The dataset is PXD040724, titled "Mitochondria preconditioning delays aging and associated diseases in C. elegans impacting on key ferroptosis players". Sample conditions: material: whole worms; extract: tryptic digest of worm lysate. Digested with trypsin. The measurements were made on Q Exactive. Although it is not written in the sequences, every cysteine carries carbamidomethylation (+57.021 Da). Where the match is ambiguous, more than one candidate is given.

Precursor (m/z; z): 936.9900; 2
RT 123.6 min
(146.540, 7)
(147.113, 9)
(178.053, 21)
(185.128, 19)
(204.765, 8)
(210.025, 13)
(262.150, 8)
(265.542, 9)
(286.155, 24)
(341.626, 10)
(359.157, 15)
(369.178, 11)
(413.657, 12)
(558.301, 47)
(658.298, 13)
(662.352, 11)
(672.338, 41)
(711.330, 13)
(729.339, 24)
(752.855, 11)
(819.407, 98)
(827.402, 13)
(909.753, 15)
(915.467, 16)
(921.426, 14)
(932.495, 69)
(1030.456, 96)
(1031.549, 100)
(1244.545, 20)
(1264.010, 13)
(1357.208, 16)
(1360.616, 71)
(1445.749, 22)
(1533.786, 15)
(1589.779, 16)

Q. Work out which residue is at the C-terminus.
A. It is arginine (R).

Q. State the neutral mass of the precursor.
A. M = (m/z − 1.00728) × 2 = 1871.965 Da.

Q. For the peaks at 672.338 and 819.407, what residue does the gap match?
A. The match is phenylalanine (F): gap 147.069, residue mass 147.068.

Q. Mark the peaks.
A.
- y_5, 558.30
- y_6, 672.34
- y_7, 819.41
- y_8, 932.50
- y_9, 1031.55
- y_13, 1445.75
- y_15, 1589.78
- b_2, 185.13
- b_8, 729.34
- y_8-17, 915.47
- b_8-18, 711.33
- int VGSD, 359.16

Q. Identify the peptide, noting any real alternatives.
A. IAVGSDADIVIFNPNATR (prob. 99%)

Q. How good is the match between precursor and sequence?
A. We calculate m/z 936.9943, so the error is -4.6 ppm.